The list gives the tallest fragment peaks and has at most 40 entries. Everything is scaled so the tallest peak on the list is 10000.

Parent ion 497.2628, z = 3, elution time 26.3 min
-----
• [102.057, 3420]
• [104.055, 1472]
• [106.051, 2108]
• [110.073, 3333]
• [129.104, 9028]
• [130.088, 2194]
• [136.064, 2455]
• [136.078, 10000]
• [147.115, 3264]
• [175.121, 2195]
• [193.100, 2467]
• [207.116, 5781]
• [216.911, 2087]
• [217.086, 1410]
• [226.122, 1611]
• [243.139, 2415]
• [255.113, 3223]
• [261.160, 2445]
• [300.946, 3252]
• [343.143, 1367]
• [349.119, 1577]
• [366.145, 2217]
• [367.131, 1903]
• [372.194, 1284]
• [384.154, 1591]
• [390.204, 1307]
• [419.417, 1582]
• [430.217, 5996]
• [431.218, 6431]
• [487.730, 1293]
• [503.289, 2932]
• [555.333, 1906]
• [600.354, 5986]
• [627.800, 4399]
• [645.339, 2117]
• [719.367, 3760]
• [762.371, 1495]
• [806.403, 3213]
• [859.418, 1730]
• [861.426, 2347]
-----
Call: KVAAANESSELENK
P(correct): 99%
Mods: none
Formula: C61H104N18O25
Calculated monoisotopic mass: 1488.7420 Da
Matched intensity: 29%
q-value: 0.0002
Order taken from the database: K1-N6, S9-E10
Labelled peaks:
147.115 y1
261.160 y2
390.204 y3
503.289 y4
719.367 y6
806.403 y7
555.333 b6
129.104 y1-H2O
130.088 y1-NH3
372.194 y3-H2O
102.057 immonium E

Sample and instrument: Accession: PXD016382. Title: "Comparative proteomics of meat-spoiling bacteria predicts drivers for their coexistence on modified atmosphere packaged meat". Recorded for this sample: material: bacterial cells; medium: meat simulation medium; time: exponential growth phase. Proteins were digested with trypsin. These are HCD spectra acquired on Q Exactive HF-X.